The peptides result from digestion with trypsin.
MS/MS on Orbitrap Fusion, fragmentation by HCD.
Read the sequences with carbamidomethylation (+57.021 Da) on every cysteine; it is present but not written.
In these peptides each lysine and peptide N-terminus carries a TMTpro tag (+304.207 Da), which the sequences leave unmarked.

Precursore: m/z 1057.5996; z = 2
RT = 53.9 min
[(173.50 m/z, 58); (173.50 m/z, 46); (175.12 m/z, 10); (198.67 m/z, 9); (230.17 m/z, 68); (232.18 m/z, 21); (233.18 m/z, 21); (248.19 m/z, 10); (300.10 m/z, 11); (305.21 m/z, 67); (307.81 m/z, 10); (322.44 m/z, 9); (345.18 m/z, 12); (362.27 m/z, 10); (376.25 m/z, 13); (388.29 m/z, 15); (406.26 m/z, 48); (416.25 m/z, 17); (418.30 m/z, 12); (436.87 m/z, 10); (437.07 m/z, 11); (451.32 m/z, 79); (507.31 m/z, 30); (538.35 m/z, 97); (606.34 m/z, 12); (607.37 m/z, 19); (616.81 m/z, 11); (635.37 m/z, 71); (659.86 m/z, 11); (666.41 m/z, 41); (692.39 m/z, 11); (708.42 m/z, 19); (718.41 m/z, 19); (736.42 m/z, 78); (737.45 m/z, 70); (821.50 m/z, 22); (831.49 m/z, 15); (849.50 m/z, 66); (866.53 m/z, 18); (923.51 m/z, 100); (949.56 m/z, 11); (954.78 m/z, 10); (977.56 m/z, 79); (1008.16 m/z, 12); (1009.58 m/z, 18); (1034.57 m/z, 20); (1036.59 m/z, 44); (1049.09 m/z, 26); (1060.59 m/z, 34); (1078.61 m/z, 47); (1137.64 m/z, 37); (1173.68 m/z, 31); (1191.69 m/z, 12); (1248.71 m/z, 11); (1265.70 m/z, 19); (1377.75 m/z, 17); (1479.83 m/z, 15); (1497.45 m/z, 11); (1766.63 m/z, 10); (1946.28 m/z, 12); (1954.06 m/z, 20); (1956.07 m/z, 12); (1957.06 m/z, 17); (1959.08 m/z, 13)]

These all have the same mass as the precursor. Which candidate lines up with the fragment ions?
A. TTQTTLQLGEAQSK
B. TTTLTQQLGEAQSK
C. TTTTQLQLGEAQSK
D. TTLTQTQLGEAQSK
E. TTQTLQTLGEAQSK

Candidate E, TTQTLQTLGEAQSK.

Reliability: near certain, 99%
Explained peaks:
305.21 → whole tag
406.26 → b1
451.32 → y1
507.31 → b2
538.35 → y2
607.37 → a3
635.37 → b3
666.41 → y3
708.42 → a4
718.41 → b4-H2O
736.42 → b4
737.45 → y4
821.50 → a5
831.49 → b5-H2O
849.50 → b5
923.51 → y6
949.56 → a6
977.56 → b6
1036.59 → y7
1049.09 → parent-NH3(2+)
1060.59 → b7-H2O
1078.61 → b7
1137.64 → y8
1173.68 → b8-H2O
1191.69 → b8
1248.71 → b9
1265.70 → y9
1377.75 → b10
1479.83 → y11